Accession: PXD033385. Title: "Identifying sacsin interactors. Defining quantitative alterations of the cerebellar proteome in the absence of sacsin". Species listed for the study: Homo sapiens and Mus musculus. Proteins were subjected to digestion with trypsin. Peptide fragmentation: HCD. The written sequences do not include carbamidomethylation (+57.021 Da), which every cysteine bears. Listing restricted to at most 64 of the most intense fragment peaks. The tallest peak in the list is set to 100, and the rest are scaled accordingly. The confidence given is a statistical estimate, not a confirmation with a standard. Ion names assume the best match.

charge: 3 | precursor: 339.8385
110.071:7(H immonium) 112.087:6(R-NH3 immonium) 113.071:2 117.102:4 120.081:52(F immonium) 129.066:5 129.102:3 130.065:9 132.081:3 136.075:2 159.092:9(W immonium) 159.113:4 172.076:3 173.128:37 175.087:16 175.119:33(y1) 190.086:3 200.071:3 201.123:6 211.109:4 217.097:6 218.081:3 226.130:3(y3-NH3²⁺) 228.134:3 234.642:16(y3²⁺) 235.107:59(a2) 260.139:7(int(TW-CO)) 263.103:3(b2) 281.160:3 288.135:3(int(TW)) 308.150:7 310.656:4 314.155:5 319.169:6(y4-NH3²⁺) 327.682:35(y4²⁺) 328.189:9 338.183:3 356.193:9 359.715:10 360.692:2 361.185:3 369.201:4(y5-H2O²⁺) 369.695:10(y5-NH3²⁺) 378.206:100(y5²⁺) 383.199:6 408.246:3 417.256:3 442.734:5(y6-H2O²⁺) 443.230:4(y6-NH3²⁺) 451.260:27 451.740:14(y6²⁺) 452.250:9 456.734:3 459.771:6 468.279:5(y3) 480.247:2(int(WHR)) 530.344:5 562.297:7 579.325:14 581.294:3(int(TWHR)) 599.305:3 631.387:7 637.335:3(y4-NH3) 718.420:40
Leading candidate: DFTWHRR [confident, 98%]
Modifications: none; Calculated monoisotopic mass: 1016.4940 Da; Intensity explained: 56%; Cleavages seen: 5 of 6; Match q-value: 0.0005; Protein match: Contactin-1 (Cntn1, P12960); Residues: 21-27; Measured neutral mass: 1016.494 Da; Peptide ends: one end was not made by the enzyme